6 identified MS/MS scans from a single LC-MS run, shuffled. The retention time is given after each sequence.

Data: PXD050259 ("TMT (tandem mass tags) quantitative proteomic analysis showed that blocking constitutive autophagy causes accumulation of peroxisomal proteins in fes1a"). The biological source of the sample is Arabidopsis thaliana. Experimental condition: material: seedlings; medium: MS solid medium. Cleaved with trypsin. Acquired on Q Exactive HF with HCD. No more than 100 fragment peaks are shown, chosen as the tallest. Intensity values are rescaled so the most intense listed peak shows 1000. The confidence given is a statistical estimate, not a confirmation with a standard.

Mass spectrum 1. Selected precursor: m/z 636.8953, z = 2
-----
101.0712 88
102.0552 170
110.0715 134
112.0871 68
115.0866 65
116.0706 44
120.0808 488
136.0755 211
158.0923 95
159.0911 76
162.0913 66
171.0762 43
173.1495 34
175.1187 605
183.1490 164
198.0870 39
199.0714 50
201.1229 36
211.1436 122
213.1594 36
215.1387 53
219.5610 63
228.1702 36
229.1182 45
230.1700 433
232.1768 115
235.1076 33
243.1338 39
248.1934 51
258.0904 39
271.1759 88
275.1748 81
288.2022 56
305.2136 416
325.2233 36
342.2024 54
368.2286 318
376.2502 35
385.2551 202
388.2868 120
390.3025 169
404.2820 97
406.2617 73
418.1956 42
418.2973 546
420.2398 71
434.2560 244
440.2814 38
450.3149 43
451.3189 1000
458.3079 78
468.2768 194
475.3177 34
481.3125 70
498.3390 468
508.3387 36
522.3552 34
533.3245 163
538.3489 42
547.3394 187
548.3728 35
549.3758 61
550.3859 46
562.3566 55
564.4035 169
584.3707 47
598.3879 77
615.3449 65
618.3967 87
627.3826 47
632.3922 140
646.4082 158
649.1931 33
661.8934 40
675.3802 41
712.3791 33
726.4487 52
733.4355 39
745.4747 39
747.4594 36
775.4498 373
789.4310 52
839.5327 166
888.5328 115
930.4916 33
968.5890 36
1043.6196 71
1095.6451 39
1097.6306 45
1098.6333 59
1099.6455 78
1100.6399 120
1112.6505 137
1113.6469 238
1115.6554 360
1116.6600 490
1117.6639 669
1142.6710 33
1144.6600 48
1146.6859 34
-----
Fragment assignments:
- 175.1187: y1
- 288.2022: y2
- 385.2551: y3
- 498.3390: y4
- 627.3826: y5
- 726.4487: y6
- 839.5327: y7
- 434.2560: b1
- 547.3394: b2
- 646.4082: b3
- 775.4498: b4
- 888.5328: b5
- 158.0923: y1-NH3
- 271.1759: y2-NH3
- 368.2286: y3-NH3
- 481.3125: y4-NH3
- 406.2617: a1
- 747.4594: a4
- 342.2024: internal LVE
- 102.0552: imm E
- 112.0871: imm R-NH3
- 305.2136: intact tag
Candidate: (tmtpro)-ELVELPLR (confidence 99%)
Recorded at 71.6 min

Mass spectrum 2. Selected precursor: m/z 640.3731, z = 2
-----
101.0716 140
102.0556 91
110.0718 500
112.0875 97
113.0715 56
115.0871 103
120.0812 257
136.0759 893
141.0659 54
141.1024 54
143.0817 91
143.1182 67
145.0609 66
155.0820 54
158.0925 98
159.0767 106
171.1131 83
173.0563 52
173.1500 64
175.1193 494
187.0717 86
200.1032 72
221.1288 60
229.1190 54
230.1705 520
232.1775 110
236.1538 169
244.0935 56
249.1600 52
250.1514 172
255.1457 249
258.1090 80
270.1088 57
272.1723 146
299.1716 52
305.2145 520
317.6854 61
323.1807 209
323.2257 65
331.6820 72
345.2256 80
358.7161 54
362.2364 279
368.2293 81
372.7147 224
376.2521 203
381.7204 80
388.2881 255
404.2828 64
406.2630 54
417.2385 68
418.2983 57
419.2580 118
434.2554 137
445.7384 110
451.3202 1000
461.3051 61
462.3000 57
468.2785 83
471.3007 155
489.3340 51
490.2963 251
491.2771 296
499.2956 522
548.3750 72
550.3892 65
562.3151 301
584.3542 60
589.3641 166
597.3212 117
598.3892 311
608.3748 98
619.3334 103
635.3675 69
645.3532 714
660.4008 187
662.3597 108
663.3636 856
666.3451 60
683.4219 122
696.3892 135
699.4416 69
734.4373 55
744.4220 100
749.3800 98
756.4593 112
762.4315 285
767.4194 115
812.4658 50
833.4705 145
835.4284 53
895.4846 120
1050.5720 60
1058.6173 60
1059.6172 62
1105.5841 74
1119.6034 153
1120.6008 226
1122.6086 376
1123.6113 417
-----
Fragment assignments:
- 175.1193: y1
- 272.1723: y2
- 584.3542: y5
- 683.4219: y6
- 812.4658: y7
- 468.2785: b1
- 597.3212: b2
- 696.3892: b3
- 895.4846: b5
- 158.0925: y1-NH3
- 255.1457: y2-NH3
- 368.2293: y3-NH3
- 101.0716: imm Q
- 102.0556: imm E
- 112.0875: imm R-NH3
- 136.0759: imm Y
- 305.2145: intact tag
Candidate: (tmtpro)-YEVAQLPR (confidence 99%)
Probable second peptide in the scan: (tmtpro)-ADATVAADGSGTFK(tmtpro) (3+), giving y1 451.3202, b2 491.2771, b3 562.3151, y2 598.3892, b4 663.3636, y3 699.4416, y4 756.4593, b5 762.4315, b6 833.4705
Recorded at 49.4 min

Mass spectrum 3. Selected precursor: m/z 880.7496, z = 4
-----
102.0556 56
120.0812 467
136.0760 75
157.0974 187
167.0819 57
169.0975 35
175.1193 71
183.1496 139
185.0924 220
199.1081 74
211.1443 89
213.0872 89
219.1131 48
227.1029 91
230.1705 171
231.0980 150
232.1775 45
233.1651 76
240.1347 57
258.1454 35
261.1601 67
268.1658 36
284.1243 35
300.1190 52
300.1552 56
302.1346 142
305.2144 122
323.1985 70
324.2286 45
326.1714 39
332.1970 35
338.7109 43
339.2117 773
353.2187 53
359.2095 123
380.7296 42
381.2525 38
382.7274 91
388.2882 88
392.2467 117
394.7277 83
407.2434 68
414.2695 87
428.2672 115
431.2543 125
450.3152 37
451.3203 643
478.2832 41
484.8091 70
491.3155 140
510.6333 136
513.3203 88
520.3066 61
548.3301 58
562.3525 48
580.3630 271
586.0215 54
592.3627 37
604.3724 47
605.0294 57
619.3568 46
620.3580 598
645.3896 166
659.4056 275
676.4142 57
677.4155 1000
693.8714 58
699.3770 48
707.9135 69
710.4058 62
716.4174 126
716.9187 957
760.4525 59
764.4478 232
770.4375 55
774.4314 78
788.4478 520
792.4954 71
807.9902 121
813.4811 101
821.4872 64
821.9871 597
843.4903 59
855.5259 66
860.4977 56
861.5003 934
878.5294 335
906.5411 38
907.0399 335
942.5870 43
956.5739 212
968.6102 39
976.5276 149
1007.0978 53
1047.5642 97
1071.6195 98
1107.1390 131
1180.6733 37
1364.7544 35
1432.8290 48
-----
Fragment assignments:
- 451.3203: y1
- 580.3630: y2
- 677.4155: y3
- 339.2117: y3^2
- 764.4478: y4
- 382.7274: y4^2
- 861.5003: y5
- 431.2543: y5^2
- 976.5276: y6
- 1047.5642: y7
- 392.2467: b1
- 491.3155: b2
- 620.3580: b3
- 788.4478: b5
- 659.4056: b7^2
- 1432.8290: b8
- 716.9187: b8^2
- 821.9871: b10^2
- 878.5294: b11^2
- 907.0399: b12^2
- 956.5739: b13^2
- 1007.0978: b14^2
- 1071.6195: b15^2
- 1107.1390: b16^2
- 1180.6733: b17^2
- 562.3525: y2-H2O
- 843.4903: y5-H2O
- 770.4375: b5-H2O
- 707.9135: b8-H2O^2
- 813.4811: b10-NH3^2
- 592.3627: a3
- 760.4525: a5
- 157.0974: internal GV
- 167.0819: internal PS-H2O
- 169.0975: internal PA
- 183.1496: internal PI-CO
- 185.0924: internal PS
- 199.1081: internal EP-CO
- 211.1443: internal PI
- 213.0872: internal DP
- 219.1131: internal AF
- 227.1029: internal EP
- 231.0980: internal TE
- 233.1651: internal FL-CO
- 240.1347: internal GVT-H2O
- 258.1454: internal GVT
- 261.1601: internal FL
- 284.1243: internal ADP
- 300.1190: internal DPS
- 300.1552: internal LAD
- 302.1346: internal TEA
- 324.2286: internal PIL
- 326.1714: internal VEP
- 332.1970: internal AFL
- 381.2525: internal PILG
- 645.3896: internal PK(tmtpro)D
- 855.5259: internal PK(tmtpro)DPI
- 968.6102: internal PK(tmtpro)DPIL
- 102.0556: imm E
- 120.0812: imm F
- 305.2144: intact tag
Candidate: (tmtpro)-SVEPAPK(tmtpro)DPILGVTEAFLADPSPEK(tmtpro) (confidence 99%)
Recorded at 78.7 min

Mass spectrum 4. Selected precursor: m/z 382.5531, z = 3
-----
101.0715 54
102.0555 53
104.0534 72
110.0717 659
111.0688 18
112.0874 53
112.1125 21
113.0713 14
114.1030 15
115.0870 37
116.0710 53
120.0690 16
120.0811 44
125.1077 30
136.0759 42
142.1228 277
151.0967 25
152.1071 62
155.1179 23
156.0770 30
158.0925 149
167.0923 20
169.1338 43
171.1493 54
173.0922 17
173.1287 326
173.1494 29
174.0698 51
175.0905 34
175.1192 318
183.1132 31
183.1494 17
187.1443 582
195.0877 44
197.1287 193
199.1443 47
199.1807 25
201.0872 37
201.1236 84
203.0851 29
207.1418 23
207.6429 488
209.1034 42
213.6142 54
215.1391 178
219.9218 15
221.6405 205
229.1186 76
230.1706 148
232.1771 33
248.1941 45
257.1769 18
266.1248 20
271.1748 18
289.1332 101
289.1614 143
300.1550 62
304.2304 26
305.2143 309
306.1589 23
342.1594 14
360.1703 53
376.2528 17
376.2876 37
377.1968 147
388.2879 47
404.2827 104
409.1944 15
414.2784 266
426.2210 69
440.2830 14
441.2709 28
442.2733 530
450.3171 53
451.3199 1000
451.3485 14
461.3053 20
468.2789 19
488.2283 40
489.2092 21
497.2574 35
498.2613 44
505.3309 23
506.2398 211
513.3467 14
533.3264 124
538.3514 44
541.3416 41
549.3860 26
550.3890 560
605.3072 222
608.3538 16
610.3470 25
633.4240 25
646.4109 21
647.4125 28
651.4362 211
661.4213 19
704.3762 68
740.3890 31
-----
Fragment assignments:
- 175.1192: y1
- 306.1589: y2
- 377.1968: y3
- 506.2398: y4
- 605.3072: y5
- 704.3762: y6
- 442.2733: b1
- 221.6405: b1^2
- 541.3416: b2
- 271.1748: b2^2
- 158.0925: y1-NH3
- 289.1332: y2-NH3
- 360.1703: y3-NH3
- 488.2283: y4-H2O
- 489.2092: y4-NH3
- 414.2784: a1
- 513.3467: a2
- 300.1550: internal VEA
- 102.0555: imm E
- 104.0534: imm M
- 110.0717: imm H
- 112.0874: imm R-NH3
- 305.2143: intact tag
Candidate: (tmtpro)-HVVEAMR (confidence 99%)
Recorded at 22.5 min

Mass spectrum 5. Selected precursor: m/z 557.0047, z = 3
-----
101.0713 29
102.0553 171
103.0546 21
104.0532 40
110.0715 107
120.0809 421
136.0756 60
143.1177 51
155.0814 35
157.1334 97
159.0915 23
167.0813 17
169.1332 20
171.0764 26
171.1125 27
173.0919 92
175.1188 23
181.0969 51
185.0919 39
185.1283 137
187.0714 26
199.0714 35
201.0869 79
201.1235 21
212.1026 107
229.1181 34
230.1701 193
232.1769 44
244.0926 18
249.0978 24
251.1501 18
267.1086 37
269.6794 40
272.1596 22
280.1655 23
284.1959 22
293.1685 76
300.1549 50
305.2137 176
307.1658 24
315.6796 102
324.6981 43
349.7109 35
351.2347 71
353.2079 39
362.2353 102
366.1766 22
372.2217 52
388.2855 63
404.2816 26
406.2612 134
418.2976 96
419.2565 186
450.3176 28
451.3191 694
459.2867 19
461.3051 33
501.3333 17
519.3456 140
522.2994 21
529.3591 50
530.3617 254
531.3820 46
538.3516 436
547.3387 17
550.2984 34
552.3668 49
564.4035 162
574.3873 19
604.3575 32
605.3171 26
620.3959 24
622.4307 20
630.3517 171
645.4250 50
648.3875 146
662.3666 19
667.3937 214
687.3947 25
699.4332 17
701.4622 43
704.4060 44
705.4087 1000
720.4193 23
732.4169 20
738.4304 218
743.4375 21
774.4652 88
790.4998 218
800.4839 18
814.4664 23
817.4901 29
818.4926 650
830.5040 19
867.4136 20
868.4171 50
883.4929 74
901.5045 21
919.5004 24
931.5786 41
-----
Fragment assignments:
- 451.3191: y1
- 538.3516: y2
- 269.6794: y2^2
- 667.3937: y3
- 738.4304: y4
- 406.2612: b1
- 519.3456: b2
- 648.3875: b3
- 705.4087: b4
- 818.4926: b5
- 931.5786: b6
- 720.4193: y4-H2O
- 501.3333: b2-H2O
- 687.3947: b4-H2O
- 800.4839: b5-H2O
- 620.3959: a3
- 790.4998: a5
- 143.1177: internal GL-CO
- 157.1334: internal IA-CO
- 171.1125: internal GL
- 173.0919: internal AE-CO
- 185.1283: internal IA
- 187.0714: internal EG
- 201.0869: internal AE
- 284.1959: internal GLI
- 300.1549: internal LEG
- 102.0553: imm E
- 305.2137: intact tag
Candidate: (tmtpro)-TLEGLIAESK(tmtpro) (confidence 99%)
Recorded at 75.1 min

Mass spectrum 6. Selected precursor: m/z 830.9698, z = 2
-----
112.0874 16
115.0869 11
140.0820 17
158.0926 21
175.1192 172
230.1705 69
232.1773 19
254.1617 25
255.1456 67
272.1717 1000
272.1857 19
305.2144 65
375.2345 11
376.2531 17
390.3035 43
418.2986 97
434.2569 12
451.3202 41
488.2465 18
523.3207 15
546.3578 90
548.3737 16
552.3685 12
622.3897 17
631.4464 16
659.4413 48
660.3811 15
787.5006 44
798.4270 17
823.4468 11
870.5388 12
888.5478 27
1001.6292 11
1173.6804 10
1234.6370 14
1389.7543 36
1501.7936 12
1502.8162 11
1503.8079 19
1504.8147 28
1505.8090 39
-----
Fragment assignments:
- 175.1192: y1
- 272.1717: y2
- 488.2465: y4
- 418.2986: b1
- 546.3578: b2
- 659.4413: b3
- 787.5006: b4
- 888.5478: b5
- 1001.6292: b6
- 1173.6804: b8
- 1389.7543: b10
- 158.0926: y1-NH3
- 254.1617: y2-H2O
- 255.1456: y2-NH3
- 870.5388: b5-H2O
- 390.3035: a1
- 631.4464: a3
- 112.0874: imm R-NH3
- 305.2144: intact tag
Candidate: (tmtpro)-IQIQTLGDTDPR (confidence 90%)
Recorded at 57.9 min